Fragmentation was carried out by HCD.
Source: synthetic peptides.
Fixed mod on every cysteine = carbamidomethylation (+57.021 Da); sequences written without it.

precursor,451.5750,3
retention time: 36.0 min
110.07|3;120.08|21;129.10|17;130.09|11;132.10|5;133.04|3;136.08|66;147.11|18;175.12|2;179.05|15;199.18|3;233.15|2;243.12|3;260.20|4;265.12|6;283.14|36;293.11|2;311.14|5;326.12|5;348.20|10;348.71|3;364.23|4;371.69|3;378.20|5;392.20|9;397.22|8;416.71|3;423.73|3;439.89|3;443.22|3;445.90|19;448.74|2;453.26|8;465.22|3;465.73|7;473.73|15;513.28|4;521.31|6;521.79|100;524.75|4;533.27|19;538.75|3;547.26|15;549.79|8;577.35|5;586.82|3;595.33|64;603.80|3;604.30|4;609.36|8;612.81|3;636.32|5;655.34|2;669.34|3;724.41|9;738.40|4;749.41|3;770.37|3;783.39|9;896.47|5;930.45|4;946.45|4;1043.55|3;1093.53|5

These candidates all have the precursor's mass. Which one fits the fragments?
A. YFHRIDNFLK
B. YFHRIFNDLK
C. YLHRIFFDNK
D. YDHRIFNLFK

Option A, YFHRIDNFLK. Matched fragment ions of the b and y series: 15 for A, 11 for B, 5 for C and 7 for D.

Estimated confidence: 0.99
Fragment ions:
mz,ion
521.79,y8^2+
136.08,immonium Y
595.33,y9^2+
283.14,a2
120.08,immonium F
445.90,parent-17^3+
147.11,y1
129.10,y1-18
473.73,b7^2+
547.26,b8^2+
130.09,y1-17
348.20,y8^3+
453.26,y7^2+
397.22,y9^3+
521.31,y4
311.14,b2
1093.53,b8
260.20,y2
513.28,y8-17^2+
946.45,b7
604.30,b4
538.75,b8-17^2+
110.07,immonium H
465.22,b7-17^2+
586.82,y9-17^2+
416.71,b6^2+
603.80,b9^2+
749.41,y6